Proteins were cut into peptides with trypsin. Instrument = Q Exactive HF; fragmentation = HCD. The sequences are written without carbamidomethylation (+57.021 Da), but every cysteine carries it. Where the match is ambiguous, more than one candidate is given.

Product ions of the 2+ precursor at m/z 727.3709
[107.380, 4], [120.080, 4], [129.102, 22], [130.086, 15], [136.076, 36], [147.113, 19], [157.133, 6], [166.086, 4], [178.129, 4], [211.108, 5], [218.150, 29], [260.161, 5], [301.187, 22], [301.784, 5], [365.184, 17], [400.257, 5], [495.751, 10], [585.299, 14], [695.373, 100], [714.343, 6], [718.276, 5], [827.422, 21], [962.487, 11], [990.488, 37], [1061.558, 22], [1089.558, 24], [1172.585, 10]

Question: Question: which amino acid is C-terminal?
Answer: Residue: lysine (K).

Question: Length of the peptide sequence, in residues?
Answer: Residue count: 12.

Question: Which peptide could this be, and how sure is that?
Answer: ALREDELYVM[Oxidation]AK 99%

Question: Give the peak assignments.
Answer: 147.113 = y1, 218.150 = y2, 365.184 = y3, 585.299 = b5, 714.343 = b6, 827.422 = b7, 990.488 = b8, 495.751 = b8++, 1089.558 = b9, 129.102 = y1-H2O, 130.086 = y1-NH3, 301.187 = y3-CH4SO, 400.257 = y4-CH4SO, 157.133 = a2, 1061.558 = a9, 695.373 = precursor-CH4SO++, 136.076 = immonium Y